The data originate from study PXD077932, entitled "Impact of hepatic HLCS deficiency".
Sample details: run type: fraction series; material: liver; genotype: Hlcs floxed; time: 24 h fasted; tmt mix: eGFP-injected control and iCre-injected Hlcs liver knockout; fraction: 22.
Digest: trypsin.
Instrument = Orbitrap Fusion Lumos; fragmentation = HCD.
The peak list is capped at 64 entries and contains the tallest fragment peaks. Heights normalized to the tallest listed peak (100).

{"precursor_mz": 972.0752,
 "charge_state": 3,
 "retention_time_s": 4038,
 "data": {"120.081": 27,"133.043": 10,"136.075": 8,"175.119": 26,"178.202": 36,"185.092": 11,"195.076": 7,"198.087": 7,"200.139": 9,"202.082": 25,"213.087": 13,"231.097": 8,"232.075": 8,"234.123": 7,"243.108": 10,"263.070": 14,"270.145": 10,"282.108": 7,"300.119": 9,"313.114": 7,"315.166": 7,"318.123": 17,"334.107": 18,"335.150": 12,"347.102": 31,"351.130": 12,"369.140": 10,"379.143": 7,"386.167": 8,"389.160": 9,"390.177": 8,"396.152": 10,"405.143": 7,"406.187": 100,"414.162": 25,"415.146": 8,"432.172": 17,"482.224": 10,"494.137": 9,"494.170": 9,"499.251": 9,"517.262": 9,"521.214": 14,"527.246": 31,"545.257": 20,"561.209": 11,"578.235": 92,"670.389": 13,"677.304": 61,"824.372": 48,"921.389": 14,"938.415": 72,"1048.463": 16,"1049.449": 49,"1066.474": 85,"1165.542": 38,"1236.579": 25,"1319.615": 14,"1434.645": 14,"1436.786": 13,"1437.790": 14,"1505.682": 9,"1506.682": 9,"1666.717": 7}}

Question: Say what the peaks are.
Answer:
175.12  y1 +R
335.15  y2 +C[+57.0215]
406.19  y3 +A
521.21  y4 +D
578.24  y5 +G
677.30  y6 +V
824.37  y7 +F
938.42  y8 +N
1066.47  y9 +Q
1165.54  y10 +V
1236.58  y11 +A
231.10  b2 +ET
432.17  b4 +SN
545.26  b5 +I
318.12  y2-NH3
389.16  y3-NH3
561.21  y5-NH3
921.39  y8-NH3
1048.46  y9-H2O
1049.45  y9-NH3
1319.62  y12-CH4SO
1434.65  y13-CH4SO
1505.68  y14-CH4SO
213.09  b2-H2O
300.12  b3-H2O
414.16  b4-H2O
415.15  b4-NH3
527.25  b5-H2O
517.26  a5
202.08  int. SN
232.08  int. C[+57.0215]A
243.11  int. QN
263.07  int. DM[+15.9949]
315.17  int. SNI
334.11  int. ADM[+15.9949]
347.10  int. C[+57.0215]AD
379.14  int. AFC[+57.0215]
390.18  int. QNF
405.14  int. ADM[+15.9949]A
494.14  int. C[+57.0215]ADM[+15.9949]
494.17  int. FC[+57.0215]AD
120.08  imm(F)
133.04  imm(C(cam))
136.08  imm(Y)
1506.68  y14-CH4SO M+1

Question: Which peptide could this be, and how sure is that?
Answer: ETSNIYDGSAFC[+57.0215]ADM[+15.9949]AVQNFVGDAC[+57.0215]R, probability 99%